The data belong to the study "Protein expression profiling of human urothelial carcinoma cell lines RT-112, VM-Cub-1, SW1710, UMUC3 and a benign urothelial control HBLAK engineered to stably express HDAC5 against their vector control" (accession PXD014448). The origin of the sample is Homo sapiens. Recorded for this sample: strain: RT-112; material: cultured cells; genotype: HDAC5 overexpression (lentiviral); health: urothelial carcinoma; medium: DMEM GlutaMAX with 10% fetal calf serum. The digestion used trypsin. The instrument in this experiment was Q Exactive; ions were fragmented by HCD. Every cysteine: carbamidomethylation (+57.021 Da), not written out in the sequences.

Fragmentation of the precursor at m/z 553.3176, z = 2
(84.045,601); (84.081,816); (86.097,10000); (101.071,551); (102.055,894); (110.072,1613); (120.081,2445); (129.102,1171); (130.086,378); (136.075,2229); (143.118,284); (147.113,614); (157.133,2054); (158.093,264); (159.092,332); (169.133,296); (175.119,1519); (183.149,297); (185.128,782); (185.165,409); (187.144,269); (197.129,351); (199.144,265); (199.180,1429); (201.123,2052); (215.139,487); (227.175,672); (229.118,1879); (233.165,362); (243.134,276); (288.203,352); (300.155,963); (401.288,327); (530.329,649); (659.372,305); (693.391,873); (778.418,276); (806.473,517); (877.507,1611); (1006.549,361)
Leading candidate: VEALYELLR [secure]
Calculated monoisotopic mass: 1104.6179 Da | Precursor error: +2.5 ppm | Matched intensity: 74% | Backbone bonds with an ion: 8 of 8 | Protein match: Tumor necrosis factor alpha-induced protein 2 (TNFAIP2, Q03169) | Location: 125-133
Fragment assignments:
(84.045,601) immonium E-H2O; (84.081,816) ?; (86.097,10000) immonium L/I; (101.071,551) ?; (102.055,894) immonium E; (110.072,1613) ?; (120.081,2445) ?; (129.102,1171) ?; (130.086,378) ?; (136.075,2229) immonium Y; (143.118,284) ?; (147.113,614) ?; (157.133,2054) int(AL-CO); (158.093,264) y1-NH3; (159.092,332) ?; (169.133,296) ?; (175.119,1519) y1; (183.149,297) ?; (185.128,782) int(AL); (185.165,409) ?; (187.144,269) ?; (197.129,351) ?; (199.144,265) ?; (199.180,1429) int(LL-CO); (201.123,2052) a2; (215.139,487) int(EL-CO); (227.175,672) int(LL); (229.118,1879) b2; (233.165,362) ?; (243.134,276) int(EL); (288.203,352) y2; (300.155,963) b3; (401.288,327) y3; (530.329,649) y4; (659.372,305) ?; (693.391,873) y5; (778.418,276) ?; (806.473,517) y6; (877.507,1611) y7; (1006.549,361) y8